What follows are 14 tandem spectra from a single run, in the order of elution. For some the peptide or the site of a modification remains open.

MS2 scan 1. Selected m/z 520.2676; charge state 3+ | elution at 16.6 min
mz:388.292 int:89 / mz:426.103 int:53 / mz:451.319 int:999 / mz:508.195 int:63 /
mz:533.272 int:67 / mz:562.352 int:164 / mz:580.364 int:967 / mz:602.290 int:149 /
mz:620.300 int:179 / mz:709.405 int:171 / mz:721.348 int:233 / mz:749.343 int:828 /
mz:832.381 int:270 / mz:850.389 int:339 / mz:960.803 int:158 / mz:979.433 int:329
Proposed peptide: TRTSSSETEEK(+304.21) (99%)
Interpreted peaks: 451.319 y1 | 533.272 b5 | 562.352 y2-18 | 580.364 y2 | 602.290 b6-18 | 620.300 b6 | 709.405 y3 | 721.348 a7 | 749.343 b7 | 832.381 b8-18 | 850.389 b8 | 979.433 b9

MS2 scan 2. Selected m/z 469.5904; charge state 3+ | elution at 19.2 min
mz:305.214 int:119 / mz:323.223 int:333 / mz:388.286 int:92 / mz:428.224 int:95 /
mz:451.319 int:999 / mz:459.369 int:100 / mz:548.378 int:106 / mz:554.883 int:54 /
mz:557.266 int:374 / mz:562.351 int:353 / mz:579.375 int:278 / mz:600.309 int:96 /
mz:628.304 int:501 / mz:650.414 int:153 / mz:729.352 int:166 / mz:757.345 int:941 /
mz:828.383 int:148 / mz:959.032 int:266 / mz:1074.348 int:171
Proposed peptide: ARAEEAEAQK(+304.21) (99%)
Interpreted peaks: 305.214 whole tag | 428.224 b4 | 451.319 y1 | 557.266 b5 | 562.351 y2-17 | 579.375 y2 | 600.309 a6 | 628.304 b6 | 650.414 y3 | 729.352 a7 | 757.345 b7 | 828.383 b8

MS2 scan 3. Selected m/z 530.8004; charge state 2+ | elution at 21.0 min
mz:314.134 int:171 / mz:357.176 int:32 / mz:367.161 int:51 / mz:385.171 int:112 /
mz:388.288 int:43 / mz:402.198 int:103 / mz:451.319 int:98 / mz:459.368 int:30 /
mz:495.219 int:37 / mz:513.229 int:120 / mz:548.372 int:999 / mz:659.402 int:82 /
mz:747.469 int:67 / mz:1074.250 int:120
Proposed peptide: SPEAQPK(+304.21) (98%)
Interpreted peaks: 314.134 b3 | 357.176 a4 | 367.161 b4-18 | 385.171 b4 | 451.319 y1 | 495.219 b5-18 | 513.229 b5 | 548.372 y2 | 659.402 y3-17 | 747.469 y4

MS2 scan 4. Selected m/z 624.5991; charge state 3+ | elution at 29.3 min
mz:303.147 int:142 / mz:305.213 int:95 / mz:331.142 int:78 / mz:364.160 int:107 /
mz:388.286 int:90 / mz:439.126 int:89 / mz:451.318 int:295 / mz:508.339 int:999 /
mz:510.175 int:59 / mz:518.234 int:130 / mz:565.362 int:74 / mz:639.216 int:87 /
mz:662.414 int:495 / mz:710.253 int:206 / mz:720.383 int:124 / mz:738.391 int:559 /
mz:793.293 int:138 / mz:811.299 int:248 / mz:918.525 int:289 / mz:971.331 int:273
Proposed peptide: C(+57.02)DPHEATC(+57.02)YDDGK(+304.21) (99%)
Interpreted peaks: 305.213 whole tag | 364.160 PHE internal | 439.126 C(+57.02)YD internal | 451.318 y1 | 508.339 y2 | 510.175 b4 | 639.216 b5 | 710.253 b6 | 720.383 y4-18 | 738.391 y4 | 793.293 b7-18 | 811.299 b7 | 971.331 b8

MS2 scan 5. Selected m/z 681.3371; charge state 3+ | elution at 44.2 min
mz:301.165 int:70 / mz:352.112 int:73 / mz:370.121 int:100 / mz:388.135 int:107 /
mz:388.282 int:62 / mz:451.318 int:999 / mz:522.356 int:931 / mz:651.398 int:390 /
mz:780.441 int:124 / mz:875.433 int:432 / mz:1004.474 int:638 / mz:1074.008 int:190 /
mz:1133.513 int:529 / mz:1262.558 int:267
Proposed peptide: NSFREQLEEEEEAK(+304.21) (99%)
Interpreted peaks: 370.121 EEE-18 internal | 388.135 EEE internal | 451.318 y1 | 522.356 y2 | 651.398 y3 | 780.441 y4 | 875.433 b7 | 1004.474 b8 | 1133.513 b9 | 1262.558 b10

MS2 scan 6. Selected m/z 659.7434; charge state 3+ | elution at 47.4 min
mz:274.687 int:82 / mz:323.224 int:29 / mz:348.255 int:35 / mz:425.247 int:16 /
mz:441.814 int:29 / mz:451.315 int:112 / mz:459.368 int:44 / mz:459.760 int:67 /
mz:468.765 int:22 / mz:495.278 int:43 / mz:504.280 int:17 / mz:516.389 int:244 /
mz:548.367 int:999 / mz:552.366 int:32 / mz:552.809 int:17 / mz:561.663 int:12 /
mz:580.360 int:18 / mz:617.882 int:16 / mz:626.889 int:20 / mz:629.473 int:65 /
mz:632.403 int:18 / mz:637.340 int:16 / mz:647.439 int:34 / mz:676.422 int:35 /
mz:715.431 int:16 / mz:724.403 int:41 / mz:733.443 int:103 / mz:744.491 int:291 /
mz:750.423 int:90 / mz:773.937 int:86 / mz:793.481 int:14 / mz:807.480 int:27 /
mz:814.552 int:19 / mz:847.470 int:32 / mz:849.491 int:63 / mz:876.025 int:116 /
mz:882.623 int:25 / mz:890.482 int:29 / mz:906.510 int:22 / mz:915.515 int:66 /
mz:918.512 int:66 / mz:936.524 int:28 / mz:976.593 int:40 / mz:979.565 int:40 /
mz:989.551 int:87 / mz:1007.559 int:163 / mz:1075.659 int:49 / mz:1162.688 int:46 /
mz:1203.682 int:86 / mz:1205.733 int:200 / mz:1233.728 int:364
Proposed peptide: LIPAPRGTGIVSAPVPK(+304.21) (99%)
Interpreted peaks: 274.687 y2^2 | 451.315 y1 | 548.367 y2 | 647.439 y3 | 715.431 b15^2 | 744.491 y4 | 876.025 y15^2 | 976.593 b10 | 1075.659 b11 | 1162.688 b12 | 1205.733 a13 | 1233.728 b13

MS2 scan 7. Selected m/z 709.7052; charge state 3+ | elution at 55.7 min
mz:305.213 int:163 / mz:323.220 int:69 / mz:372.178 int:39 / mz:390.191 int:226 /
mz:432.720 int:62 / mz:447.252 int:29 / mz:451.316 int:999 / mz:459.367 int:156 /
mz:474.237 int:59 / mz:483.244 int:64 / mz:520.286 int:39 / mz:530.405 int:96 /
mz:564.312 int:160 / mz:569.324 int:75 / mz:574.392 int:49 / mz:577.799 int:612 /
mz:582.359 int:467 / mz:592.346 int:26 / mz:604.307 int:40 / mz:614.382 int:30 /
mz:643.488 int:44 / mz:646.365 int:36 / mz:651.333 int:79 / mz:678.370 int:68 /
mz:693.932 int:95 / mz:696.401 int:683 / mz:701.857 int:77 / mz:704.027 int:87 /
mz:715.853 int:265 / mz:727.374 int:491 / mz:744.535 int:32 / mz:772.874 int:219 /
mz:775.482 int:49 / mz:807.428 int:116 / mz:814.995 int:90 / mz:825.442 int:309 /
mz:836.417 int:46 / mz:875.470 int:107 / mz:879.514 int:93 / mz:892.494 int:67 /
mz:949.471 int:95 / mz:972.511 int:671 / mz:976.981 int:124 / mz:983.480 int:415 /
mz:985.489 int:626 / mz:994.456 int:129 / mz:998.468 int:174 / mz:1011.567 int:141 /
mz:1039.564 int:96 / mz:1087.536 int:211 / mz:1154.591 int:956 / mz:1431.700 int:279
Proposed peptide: (+304.21)-RMAGTAFDFENMK(+304.21) via the M+1 peak (99%)
Interpreted peaks: 305.213 whole tag | 451.316 y1 | 520.286 b7^2 | 577.799 b8^2 | 582.359 y2 | 646.365 b3-17 | 651.333 b9^2 | 696.401 y3 | 715.853 b10^2 | 772.874 b11^2 | 807.428 y4-18 | 825.442 y4 | 875.470 b6-17 | 892.494 b6 | 972.511 y5 | 1011.567 a7 | 1039.564 b7 | 1087.536 y6 | 1154.591 b8

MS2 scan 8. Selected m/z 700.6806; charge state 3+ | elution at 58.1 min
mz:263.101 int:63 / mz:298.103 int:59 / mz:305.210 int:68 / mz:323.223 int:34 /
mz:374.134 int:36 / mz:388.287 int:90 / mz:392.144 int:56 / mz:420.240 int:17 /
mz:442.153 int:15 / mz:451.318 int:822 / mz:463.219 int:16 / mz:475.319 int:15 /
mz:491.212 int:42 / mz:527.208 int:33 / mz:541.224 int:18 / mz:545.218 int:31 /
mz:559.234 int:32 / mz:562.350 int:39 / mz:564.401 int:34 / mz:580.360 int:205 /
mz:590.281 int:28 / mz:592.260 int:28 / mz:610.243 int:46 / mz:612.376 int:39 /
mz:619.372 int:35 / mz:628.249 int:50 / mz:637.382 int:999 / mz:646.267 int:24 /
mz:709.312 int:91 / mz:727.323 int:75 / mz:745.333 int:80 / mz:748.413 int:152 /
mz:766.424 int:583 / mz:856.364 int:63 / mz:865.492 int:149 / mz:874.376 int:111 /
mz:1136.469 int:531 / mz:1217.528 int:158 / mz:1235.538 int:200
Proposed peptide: SVGDGETVEFDVVEGEK(+304.21) (99%)
Interpreted peaks: 263.101 FD internal | 374.134 EFD-18 internal | 392.144 EFD internal | 451.318 y1 | 491.212 VEFD internal | 527.208 b6-18 | 545.218 b6 | 562.350 y2-18 | 580.360 y2 | 619.372 y3-18 | 628.249 b7-18 | 637.382 y3 | 646.267 b7 | 727.323 b8-18 | 745.333 b8 | 748.413 y4-18 | 766.424 y4 | 856.364 b9-18 | 865.492 y5 | 874.376 b9 | 1136.469 b11 | 1217.528 b12-18 | 1235.538 b12

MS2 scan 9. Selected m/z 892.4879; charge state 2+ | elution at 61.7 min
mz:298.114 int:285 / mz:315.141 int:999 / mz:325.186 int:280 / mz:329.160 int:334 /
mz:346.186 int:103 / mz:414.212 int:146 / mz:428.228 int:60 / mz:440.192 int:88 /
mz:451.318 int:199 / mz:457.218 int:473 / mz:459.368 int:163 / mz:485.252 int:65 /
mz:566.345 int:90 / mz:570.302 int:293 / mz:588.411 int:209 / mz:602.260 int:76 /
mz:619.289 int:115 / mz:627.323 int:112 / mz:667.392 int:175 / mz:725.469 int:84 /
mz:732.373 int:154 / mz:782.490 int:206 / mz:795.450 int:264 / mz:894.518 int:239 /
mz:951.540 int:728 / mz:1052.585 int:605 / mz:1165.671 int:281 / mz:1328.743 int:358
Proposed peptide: NPLMYLTGVQTDK(+304.21) (90%)
Interpreted peaks: 325.186 b3 | 451.318 y1 | 566.345 y2 | 602.260 b5-17 | 619.289 b5 | 667.392 y3 | 732.373 b6 | 795.450 y4 | 894.518 y5 | 951.540 y6 | 1052.585 y7 | 1165.671 y8 | 1328.743 y9

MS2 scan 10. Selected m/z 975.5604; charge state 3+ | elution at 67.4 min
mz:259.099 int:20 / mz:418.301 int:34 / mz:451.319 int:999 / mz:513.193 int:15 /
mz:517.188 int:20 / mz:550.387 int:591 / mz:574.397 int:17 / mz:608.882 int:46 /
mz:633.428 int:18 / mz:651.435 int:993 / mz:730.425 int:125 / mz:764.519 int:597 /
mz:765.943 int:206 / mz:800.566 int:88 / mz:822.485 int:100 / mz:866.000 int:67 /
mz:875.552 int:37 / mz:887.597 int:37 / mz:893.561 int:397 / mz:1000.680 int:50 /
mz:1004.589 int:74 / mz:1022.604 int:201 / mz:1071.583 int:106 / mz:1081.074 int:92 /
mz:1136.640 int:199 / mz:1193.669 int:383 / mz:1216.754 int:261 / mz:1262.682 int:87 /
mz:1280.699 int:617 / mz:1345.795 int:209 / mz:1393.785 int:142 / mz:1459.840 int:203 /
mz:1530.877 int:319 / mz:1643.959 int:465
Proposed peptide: (+304.21)-IRLISLTDENALSGNEELTVK(+304.21) via the M+1 peak (99%)
Interpreted peaks: 418.301 b1 | 451.319 y1 | 550.387 y2 | 574.397 b2 | 608.882 b8^2 | 633.428 y3-18 | 651.435 y3 | 730.425 b10^2 | 764.519 y4 | 765.943 b11^2 | 800.566 b4 | 822.485 b12^2 | 866.000 b13^2 | 875.552 y5-18 | 887.597 b5 | 893.561 y5 | 1000.680 b6 | 1004.589 y6-18 | 1022.604 y6 | 1136.640 y7 | 1193.669 y8 | 1216.754 b8 | 1262.682 y9-18 | 1280.699 y9 | 1345.795 b9 | 1393.785 y10 | 1459.840 b10 | 1530.877 b11 | 1643.959 b12

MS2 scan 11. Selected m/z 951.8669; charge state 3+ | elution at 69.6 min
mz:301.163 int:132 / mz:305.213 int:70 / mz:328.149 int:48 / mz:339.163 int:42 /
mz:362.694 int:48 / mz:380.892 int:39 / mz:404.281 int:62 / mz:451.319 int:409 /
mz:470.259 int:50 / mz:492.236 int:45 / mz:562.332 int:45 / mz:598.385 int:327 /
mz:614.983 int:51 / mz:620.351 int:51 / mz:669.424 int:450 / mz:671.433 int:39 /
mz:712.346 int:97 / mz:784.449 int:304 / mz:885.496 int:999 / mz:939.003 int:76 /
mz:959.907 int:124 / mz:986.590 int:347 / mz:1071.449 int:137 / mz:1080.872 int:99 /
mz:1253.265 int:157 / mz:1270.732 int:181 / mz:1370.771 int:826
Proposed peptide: (+304.21)-VRLSPEPWTPETGLVTDAFK(+304.21) via the M+2 peak (90%)
Interpreted peaks: 305.213 whole tag | 328.149 TPE internal | 404.281 b1 | 451.319 y1 | 598.385 y2 | 669.424 y3 | 784.449 y4 | 885.496 y5 | 986.590 b6 | 1370.771 b9

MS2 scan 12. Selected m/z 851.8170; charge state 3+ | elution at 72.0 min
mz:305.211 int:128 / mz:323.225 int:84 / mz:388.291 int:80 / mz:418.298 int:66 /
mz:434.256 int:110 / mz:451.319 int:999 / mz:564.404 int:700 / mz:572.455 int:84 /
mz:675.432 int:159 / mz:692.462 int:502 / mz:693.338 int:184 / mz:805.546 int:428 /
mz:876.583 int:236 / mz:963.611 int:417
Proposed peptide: (+304.21)-ESGDREALQLWSALQLK(+304.21) via the M+1 peak (99%)
Interpreted peaks: 434.256 b1 | 451.319 y1 | 564.404 y2 | 675.432 y3-17 | 692.462 y3 | 693.338 b4 | 805.546 y4 | 876.583 y5 | 963.611 y6

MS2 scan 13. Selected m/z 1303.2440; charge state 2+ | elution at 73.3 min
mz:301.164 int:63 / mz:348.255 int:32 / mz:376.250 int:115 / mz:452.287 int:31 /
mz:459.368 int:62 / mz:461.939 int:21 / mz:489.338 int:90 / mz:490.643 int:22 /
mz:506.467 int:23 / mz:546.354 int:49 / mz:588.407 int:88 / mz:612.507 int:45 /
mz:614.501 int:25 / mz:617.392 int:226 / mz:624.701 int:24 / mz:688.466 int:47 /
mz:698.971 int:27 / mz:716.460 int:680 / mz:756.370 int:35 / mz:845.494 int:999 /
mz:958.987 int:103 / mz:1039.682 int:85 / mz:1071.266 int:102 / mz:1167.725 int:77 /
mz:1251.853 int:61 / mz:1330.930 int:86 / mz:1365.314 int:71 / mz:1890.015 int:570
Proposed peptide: (+304.21)-AIVQC(+57.02)IPAWLRFIQC(+57.02)LRR via the M+1 peak (50%)
Interpreted peaks: 348.255 a1 | 376.250 b1 | 489.338 b2 | 588.407 b3 | 688.466 a4 | 716.460 b4 | 845.494 y6

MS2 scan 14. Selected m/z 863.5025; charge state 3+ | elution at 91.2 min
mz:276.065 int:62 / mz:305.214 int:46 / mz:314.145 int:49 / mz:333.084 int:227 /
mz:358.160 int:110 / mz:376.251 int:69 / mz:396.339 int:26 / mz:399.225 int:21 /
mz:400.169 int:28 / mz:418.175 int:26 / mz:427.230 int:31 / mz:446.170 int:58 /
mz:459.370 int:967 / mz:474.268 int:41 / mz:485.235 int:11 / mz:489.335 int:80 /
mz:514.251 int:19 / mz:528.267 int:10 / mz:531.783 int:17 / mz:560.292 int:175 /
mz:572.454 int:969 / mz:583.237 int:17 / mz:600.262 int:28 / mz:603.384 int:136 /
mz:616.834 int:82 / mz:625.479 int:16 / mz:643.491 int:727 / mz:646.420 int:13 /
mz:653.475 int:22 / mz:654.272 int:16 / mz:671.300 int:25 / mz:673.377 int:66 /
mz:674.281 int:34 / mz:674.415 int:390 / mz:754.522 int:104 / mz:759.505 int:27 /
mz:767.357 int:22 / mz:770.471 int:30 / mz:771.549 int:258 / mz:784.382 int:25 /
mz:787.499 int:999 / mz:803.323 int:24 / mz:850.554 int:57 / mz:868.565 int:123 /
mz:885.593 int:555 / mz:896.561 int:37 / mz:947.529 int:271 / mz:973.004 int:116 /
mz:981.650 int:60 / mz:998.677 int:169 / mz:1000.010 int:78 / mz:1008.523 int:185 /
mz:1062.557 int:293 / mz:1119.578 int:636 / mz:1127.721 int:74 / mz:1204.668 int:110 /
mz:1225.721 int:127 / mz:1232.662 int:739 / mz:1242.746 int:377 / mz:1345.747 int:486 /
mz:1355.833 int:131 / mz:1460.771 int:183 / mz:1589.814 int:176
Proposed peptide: no reliable match

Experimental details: The sample originates from Homo sapiens. Urea lysis, reduction/alkylation, Lys-C digestion, TMTpro 16-plex labelling, pooling, high-pH reversed-phase fractionation into 24 concatenated fractions; nanoLC C18 120-min gradient, Q Exactive HF-X, top-20 DDA. Sample details: run type: fraction series; extract: whole proteome (no phospho-enrichment); tmt channels: vehicle (DMSO) or ALK inhibitor (AL1), monoculture or coculture with fibroblasts, 4 replicates each; fraction: 19.